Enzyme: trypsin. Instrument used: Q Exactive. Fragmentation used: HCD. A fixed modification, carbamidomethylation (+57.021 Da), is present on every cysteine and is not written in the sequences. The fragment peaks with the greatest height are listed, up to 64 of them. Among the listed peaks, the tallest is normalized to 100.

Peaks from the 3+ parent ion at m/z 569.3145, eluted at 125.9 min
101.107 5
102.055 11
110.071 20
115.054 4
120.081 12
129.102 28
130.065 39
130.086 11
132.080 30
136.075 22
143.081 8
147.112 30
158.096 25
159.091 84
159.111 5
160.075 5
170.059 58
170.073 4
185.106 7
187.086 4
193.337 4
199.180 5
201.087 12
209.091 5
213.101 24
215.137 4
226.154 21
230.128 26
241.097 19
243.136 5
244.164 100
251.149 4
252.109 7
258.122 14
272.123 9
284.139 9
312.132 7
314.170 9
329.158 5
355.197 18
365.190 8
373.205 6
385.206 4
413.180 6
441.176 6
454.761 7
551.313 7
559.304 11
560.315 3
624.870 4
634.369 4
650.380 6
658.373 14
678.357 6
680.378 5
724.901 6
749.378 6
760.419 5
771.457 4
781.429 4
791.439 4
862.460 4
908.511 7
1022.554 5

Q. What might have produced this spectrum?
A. WAAELLNHLVSVEPK
Certainty: near certain, 99%

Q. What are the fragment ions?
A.
ion	m/z
K immonium	101.11
E immonium	102.06
H immonium	110.07
y1-H2O	129.10
y1-NH3	130.09
internal AA	143.08
y1	147.11
W immonium	159.09
internal AE	201.09
y2-H2O	226.15
a2	230.13
y2	244.16
internal HL	251.15
internal NH	252.11
b2	258.12
internal AAE	272.12
internal AEL	314.17
b3	329.16
y3-H2O	355.20
internal LNH	365.19
y3	373.21
internal AAEL	385.21
y8++	454.76
y5	559.30
y11++	624.87
y6	658.37
y12-H2O++	680.38
y13++	724.90
y14++	760.42
y7	771.46
y8	908.51
y9	1022.55

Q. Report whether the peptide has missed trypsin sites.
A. No site was missed.

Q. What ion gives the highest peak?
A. The peak at m/z 244.164 belongs to y2, i.e. the last 2 residues (PK), charge 1+.